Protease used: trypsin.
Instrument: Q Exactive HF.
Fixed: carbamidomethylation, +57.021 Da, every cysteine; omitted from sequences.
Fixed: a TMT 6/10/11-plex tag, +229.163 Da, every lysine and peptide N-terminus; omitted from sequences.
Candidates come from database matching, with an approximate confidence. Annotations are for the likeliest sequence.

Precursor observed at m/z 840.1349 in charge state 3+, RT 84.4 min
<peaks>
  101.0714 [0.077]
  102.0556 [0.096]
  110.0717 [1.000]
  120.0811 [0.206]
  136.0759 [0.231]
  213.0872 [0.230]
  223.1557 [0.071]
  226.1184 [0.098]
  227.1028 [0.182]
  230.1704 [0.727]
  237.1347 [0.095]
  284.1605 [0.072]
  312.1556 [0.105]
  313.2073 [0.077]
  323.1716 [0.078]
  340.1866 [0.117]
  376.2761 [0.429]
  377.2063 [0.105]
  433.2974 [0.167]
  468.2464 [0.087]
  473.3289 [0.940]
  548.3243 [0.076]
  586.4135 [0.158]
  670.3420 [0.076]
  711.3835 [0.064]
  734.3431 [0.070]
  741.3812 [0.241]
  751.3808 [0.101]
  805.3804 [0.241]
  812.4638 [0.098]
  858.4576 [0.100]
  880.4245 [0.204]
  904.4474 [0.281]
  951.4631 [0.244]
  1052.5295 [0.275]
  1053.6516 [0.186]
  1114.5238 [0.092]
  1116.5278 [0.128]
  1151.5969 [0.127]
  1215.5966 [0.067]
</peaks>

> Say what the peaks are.
m/z 101.0714: imm Q
m/z 102.0556: imm E
m/z 110.0717: imm H
m/z 213.0872: int. PD
m/z 227.1028: int. PE
m/z 230.1704: whole tag
m/z 237.1347: int. VH
m/z 312.1556: int. VPD
m/z 340.1866: int. LPE
m/z 376.2761: y1
m/z 377.2063: b1
m/z 468.2464: int. PELQ
m/z 473.3289: y2
m/z 586.4135: y3
m/z 670.3420: b4-CH4SO
m/z 734.3431: b4
m/z 741.3812: b5-CH4SO
m/z 805.3804: b5
m/z 904.4474: b6
m/z 1052.5295: b8-CH4SO
m/z 1053.6516: y7
m/z 1116.5278: b8
m/z 1151.5969: b9-CH4SO
m/z 1215.5966: b9

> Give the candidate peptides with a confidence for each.
M[Oxidation]PEMAVPDVHLPELQLPK (high); else MPEM[Oxidation]AVPDVHLPELQLPK (very low)
The peaks do not settle the modification site.

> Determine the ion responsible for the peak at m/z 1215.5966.
For m/z 1215.5966, the assignment is b9: the first 9 residues (MPEMAVPDV), charge 1+.

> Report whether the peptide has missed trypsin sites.
Zero missed sites.

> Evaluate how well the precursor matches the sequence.
By calculation the m/z is 840.1320, which means an error of +3.5 ppm.

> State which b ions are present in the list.
b1, b4, b5, b6, b8 and b9.